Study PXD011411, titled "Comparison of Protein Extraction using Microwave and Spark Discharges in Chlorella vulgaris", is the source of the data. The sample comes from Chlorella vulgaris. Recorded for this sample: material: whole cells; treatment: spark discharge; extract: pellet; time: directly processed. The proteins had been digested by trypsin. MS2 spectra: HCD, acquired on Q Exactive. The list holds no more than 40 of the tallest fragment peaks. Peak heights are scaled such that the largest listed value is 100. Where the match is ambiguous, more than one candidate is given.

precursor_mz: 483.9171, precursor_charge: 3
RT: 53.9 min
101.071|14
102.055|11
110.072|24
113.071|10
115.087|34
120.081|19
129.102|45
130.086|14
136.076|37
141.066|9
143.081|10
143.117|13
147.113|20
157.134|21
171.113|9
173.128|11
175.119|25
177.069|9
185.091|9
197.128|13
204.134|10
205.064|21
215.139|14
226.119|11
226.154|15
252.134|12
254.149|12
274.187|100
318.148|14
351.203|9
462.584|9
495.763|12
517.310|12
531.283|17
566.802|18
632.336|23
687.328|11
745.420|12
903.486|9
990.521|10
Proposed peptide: M[+15.9949]GLAASGTLDKDVR (99%)
Molecular formula: C59H104N18O22S
Calculated mass: 1448.7293 Da
Matched intensity: 44%
Bonds covered: 10 of 13
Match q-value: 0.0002
From protein: Uncharacterized protein (D9Q98_008180, A0A9D4YSZ8)
Species: Chlorella vulgaris
Precursor neutral mass: 1448.729 Da
Fragment assignments: [(141.066, "b2-CH4SO"), (175.119, "y1"), (177.069, "a2"), (205.064, "b2"), (254.149, "b3-CH4SO"), (274.187, "y2"), (318.148, "b3"), (462.584, "precursor-CH4SO+++"), (495.763, "y9++"), (517.310, "y4"), (531.283, "y10++"), (566.802, "y11++"), (632.336, "y5"), (745.420, "y6"), (903.486, "y8"), (990.521, "y9")]